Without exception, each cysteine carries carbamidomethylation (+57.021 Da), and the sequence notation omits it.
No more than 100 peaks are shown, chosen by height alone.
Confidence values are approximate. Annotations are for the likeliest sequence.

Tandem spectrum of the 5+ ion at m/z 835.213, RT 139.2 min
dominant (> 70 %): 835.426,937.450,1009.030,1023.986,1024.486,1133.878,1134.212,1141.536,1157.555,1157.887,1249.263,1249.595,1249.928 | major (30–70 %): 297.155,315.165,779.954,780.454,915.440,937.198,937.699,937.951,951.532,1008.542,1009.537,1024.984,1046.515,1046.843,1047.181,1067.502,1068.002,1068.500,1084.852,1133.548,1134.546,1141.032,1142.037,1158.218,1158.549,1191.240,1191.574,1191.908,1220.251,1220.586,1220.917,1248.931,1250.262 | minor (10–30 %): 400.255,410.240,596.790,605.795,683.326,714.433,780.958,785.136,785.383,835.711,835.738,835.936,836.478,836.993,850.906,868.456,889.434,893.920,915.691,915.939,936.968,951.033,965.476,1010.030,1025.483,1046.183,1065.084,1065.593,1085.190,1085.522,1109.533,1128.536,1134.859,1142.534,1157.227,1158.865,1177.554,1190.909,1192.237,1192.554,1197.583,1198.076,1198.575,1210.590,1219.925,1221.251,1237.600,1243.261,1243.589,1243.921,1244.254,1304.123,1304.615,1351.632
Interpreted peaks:
| m/z | ion |
|---|---|
| 889.434 | y7 |
| 297.155 | y7 3+ |
| 1023.986 | y17 2+ |
| 1067.502 | y18 2+ +S |
| 1141.032 | y19 2+ +F |
| 1197.583 | y20 2+ +I |
| 1046.183 | y26 3+ |
| 1157.227 | y29 3+ +AFD |
| 1190.909 | y30 3+ +T |
| 1219.925 | y31 3+ +S |
| 1248.931 | y32 3+ +S |
| 315.165 | b4 |
| 1133.548 | b31 3+ |
| 1351.632 | y23-H2O 2+ |
| 410.240 | b5-H2O |
| 1024.486 | y17 2+ iso1 |
| 1024.984 | y17 2+ iso2 |
| 1025.483 | y17 2+ iso3 |
| 1046.515 | y26 3+ iso1 |
| 1046.843 | y26 3+ iso2 |
| 1047.181 | y26 3+ iso3 |
| 1068.002 | y18 2+ iso1 |
| 1068.500 | y18 2+ iso2 |
| 1133.878 | b31 3+ iso1 |
| 1134.212 | b31 3+ iso2 |
| 1134.546 | b31 3+ iso3 |
| 1141.536 | y19 2+ iso1 |
| 1142.037 | y19 2+ iso2 |
| 1142.534 | y19 2+ iso3 |
| 1157.555 | y29 3+ iso1 |
| 1157.887 | y29 3+ iso2 |
| 1158.218 | y29 3+ iso3 |
| 1191.240 | y30 3+ iso1 |
| 1191.574 | y30 3+ iso2 |
| 1191.908 | y30 3+ iso3 |
| 1198.076 | y20 2+ iso1 |
| 1198.575 | y20 2+ iso2 |
| 1220.251 | y31 3+ iso1 |
| 1220.586 | y31 3+ iso2 |
| 1220.917 | y31 3+ iso3 |
| 1249.263 | y32 3+ iso1 |
| 1249.595 | y32 3+ iso2 |
| 1249.928 | y32 3+ iso3 |
Potential peptides: {"AVGSISSTAFDIRFNPDIFSPGVRFPESCQDEVRDQK": 0.90}

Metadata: Species listed for the study: Homo sapiens and Mus musculus. The peptides come from proteins digested with trypsin. Recorded on Q Exactive.